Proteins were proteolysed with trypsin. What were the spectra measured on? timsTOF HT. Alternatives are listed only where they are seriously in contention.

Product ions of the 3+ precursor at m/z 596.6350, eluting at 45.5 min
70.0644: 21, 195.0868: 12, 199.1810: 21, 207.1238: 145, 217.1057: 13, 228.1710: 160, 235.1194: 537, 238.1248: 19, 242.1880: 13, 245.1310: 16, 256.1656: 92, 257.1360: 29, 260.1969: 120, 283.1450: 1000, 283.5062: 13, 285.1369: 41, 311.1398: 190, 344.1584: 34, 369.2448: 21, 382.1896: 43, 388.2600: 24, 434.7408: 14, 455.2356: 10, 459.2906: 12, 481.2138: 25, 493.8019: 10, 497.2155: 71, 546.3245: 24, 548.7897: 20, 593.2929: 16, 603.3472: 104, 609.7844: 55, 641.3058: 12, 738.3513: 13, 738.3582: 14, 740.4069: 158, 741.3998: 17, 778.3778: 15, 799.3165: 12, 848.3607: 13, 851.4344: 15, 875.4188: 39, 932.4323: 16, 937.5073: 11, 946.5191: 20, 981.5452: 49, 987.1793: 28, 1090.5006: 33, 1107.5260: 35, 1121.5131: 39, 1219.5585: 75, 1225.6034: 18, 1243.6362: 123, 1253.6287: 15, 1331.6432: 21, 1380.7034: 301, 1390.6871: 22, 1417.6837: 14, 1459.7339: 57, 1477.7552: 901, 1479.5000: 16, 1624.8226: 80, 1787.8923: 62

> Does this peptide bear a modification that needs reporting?
No, none.

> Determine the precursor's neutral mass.
1786.883 Da, where the mass equals 3 times (m/z − 1.00728).

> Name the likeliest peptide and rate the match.
YFPHFDLQHGSAQIK [0.99]

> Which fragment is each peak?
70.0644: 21 imm. P, 195.0868: 12 int HG, 199.1810: 21 ?, 207.1238: 145 int PH-CO, 217.1057: 13 ?, 228.1710: 160 ?, 235.1194: 537 int PH, 238.1248: 19 ?, 242.1880: 13 y(2)-H2O, 245.1310: 16 ?, 256.1656: 92 ?, 257.1360: 29 ?, 260.1969: 120 y(2), 283.1450: 1000 a(2), 283.5062: 13 ?, 285.1369: 41 int HF, 311.1398: 190 b(2), 344.1584: 34 int GSAQ, 369.2448: 21 ?, 382.1896: 43 int FPH, 388.2600: 24 y(3), 434.7408: 14 y(8)++, 455.2356: 10 ?, 459.2906: 12 y(4), 481.2138: 25 ?, 493.8019: 10 ?, 497.2155: 71 int PHFD, 546.3245: 24 y(5), 548.7897: 20 y(10)++, 593.2929: 16 ?, 603.3472: 104 y(6), 609.7844: 55 ?, 641.3058: 12 ?, 738.3513: 13 ?, 738.3582: 14 int PHFDLQ, 740.4069: 158 y(7), 741.3998: 17 ?, 778.3778: 15 ?, 799.3165: 12 ?, 848.3607: 13 ?, 851.4344: 15 y(8)-NH3, 875.4188: 39 ?, 932.4323: 16 ?, 937.5073: 11 ?, 946.5191: 20 ?, 981.5452: 49 y(9), 987.1793: 28 ?, 1090.5006: 33 ?, 1107.5260: 35 ?, 1121.5131: 39 ?, 1219.5585: 75 ?, 1225.6034: 18 ?, 1243.6362: 123 y(11), 1253.6287: 15 ?, 1331.6432: 21 ?, 1380.7034: 301 y(12), 1390.6871: 22 ?, 1417.6837: 14 ?, 1459.7339: 57 y(13)-H2O, 1477.7552: 901 y(13), 1479.5000: 16 ?, 1624.8226: 80 y(14), 1787.8923: 62 precursor